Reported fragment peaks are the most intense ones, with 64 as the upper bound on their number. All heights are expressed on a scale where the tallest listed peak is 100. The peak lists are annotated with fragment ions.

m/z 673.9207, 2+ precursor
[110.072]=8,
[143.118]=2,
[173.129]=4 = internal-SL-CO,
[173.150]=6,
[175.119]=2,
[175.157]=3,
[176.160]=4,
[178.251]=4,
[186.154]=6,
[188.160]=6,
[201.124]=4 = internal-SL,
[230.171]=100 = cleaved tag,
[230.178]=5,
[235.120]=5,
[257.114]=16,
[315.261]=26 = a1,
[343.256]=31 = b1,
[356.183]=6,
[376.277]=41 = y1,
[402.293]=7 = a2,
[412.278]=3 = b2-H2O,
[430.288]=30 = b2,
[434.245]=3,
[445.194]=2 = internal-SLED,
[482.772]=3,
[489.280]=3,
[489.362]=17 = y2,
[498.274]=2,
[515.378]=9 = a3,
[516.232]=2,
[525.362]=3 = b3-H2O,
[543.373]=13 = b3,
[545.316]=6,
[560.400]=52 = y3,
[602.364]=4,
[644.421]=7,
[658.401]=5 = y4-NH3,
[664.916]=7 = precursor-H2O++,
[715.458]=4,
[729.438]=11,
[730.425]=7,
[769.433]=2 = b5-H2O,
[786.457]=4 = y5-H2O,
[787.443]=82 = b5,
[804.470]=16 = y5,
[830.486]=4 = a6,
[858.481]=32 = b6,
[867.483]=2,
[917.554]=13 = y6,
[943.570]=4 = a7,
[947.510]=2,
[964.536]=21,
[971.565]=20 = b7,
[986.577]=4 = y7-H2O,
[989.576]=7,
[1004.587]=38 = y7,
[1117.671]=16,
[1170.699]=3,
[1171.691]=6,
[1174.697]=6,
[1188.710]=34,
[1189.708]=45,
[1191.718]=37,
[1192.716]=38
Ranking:
1. [+229.1629]-LSLEDALK[+229.1629]	almost certain, 99%
Molecular formula: C55[13C]8H109N11[15N]2O18 | Monoisotopic mass: 1345.8223 Da | Precursor error: +3.4 ppm | Intensity explained: 62% | Bonds covered: 6 of 7 | Protein match: Outer membrane efflux protein (Dhaf_4479, B8FWI2) | Measured neutral mass: 1345.827 Da | Order not fixed by the main ion series: E4-D5

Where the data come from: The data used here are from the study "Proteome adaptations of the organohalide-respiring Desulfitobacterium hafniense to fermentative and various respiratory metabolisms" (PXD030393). The specimen is from Desulfitobacterium hafniense DCB-2. Digestion: trypsin. Acquisition details: instrument Orbitrap Fusion Lumos, fragmentation HCD.